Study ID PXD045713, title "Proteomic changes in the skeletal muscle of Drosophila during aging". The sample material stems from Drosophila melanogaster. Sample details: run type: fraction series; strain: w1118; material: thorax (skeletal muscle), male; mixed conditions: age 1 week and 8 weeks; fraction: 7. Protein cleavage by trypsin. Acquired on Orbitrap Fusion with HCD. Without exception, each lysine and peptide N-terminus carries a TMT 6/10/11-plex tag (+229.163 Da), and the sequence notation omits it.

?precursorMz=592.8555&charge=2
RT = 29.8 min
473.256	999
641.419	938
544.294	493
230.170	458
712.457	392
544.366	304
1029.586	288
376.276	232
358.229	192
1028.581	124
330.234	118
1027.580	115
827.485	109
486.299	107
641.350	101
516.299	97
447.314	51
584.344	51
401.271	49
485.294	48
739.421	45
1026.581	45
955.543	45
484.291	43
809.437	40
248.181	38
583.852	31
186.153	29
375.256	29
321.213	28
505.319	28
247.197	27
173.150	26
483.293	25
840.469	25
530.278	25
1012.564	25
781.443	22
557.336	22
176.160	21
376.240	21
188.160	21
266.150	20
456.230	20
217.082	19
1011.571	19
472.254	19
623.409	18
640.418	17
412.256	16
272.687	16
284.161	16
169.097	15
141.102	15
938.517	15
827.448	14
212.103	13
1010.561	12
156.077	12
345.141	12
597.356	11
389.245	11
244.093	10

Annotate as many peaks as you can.
376.276	y1 +K
447.314	y2 +A
544.366	y3 +P
641.419	y4 +P
321.213	y4^2+
712.457	y5 +A
827.485	y6 +D
358.229	b1 +Q
473.256	b2 +D
544.294	b3 +A
641.350	b4 +P
809.437	b6 +PA
623.409	y4-H2O
456.230	b2-NH3
330.234	a1
516.299	a3
781.443	a6
583.852	parent-H2O^2+
584.344	parent-NH3^2+
141.102	internal AP-CO
169.097	internal AP
266.150	internal APP
230.170	cleaved tag

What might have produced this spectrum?
#1 QDAPPAK [99%]

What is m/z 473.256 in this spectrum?
The ion b2 gives the peak at m/z 473.256; it corresponds to the first 2 residues (QD), charge 1+.

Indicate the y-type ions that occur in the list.
y1, y2, y3, y4, y5 and y6.

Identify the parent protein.
Transcription factor BTF3 (uncNacbeta, Q9VPR2), residues 516 to 522.

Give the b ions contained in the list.
b1, b2, b3, b4 and b6.